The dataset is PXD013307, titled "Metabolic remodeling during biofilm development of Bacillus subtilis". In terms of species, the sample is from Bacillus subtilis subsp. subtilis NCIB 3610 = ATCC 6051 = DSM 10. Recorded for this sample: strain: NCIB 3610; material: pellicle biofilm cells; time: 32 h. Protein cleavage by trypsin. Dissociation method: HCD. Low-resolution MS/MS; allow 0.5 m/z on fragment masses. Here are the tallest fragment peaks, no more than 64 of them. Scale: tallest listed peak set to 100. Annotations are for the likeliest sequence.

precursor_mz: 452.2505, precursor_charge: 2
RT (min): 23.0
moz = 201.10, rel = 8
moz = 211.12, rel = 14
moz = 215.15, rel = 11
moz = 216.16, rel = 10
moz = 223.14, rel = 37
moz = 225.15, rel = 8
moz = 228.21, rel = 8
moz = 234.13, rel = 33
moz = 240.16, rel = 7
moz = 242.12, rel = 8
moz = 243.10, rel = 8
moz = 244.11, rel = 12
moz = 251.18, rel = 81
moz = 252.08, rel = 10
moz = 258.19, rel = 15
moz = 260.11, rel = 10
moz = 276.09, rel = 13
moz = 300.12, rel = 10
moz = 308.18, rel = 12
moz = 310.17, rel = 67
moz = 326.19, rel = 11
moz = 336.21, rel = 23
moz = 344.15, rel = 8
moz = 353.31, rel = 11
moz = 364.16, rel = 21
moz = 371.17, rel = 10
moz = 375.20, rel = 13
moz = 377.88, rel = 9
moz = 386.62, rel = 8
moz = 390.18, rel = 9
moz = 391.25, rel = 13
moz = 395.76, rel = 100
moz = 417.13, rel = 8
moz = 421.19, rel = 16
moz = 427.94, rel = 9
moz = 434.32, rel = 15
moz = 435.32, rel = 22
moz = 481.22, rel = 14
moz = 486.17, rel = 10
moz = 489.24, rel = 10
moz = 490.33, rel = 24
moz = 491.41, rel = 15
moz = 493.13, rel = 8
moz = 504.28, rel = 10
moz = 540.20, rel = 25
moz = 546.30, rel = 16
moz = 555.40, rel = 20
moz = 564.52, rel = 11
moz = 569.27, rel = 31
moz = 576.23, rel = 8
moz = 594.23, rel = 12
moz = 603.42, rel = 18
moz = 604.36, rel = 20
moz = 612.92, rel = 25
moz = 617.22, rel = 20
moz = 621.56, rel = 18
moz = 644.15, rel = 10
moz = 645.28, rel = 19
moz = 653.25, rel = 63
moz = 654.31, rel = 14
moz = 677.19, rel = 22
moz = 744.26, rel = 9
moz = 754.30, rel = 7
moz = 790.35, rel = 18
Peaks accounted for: 310.17 y2 +YK, 540.20 y4 +TE, 653.25 y5 +L, 790.35 y6 +H, 395.76 y6++, 251.18 b2 +LH, 364.16 b3 +L, 594.23 b5 +TE, 421.19 y3-H2O, 386.62 y6-H2O++, 576.23 b5-H2O, 223.14 a2, 336.21 a3, 654.31 y5 isotope
Rank 1: LHLTEYK
Probability: 95%
Calculated mass: 902.4862 Da; Error: +0.3 ppm; Bond coverage: 4 of 6; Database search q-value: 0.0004; From protein: Plipastatin synthase subunit A (ppsA, P39845); Neutral mass: 902.486 Da